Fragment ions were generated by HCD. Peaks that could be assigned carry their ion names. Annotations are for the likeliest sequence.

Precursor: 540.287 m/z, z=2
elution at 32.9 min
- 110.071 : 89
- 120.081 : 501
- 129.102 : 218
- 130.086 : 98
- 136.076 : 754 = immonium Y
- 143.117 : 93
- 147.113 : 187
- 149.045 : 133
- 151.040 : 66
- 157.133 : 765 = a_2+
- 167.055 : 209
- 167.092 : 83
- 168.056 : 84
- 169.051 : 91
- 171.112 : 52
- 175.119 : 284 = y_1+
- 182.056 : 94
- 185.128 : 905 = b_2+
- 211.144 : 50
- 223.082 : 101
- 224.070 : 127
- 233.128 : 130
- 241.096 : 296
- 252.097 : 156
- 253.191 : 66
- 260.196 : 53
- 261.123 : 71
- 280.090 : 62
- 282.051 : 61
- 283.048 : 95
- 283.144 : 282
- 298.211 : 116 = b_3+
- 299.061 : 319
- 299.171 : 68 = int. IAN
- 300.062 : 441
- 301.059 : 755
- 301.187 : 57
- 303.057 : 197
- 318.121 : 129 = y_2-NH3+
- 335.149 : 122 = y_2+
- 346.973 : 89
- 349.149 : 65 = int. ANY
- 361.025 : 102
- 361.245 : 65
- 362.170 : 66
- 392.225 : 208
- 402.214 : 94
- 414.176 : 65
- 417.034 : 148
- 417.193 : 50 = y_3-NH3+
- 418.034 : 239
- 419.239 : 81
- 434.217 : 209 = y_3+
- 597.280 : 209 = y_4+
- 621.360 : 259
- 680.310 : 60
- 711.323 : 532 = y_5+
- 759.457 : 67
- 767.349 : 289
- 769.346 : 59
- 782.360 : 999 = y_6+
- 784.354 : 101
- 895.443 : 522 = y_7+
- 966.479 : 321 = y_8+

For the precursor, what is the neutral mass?
1078.559 Da, from (m/z − 1.00728) × 2.

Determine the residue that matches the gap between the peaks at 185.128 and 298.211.
A residue mass of 113.084, that of leucine or isoleucine (L/I), matches the observed gap of 113.083.

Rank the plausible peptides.
IAIANYVC(+57.02)R (prob. 0.99)

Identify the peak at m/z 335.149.
What appears at m/z 335.149 is y_2+, namely the last 2 residues (CR), charge 1+.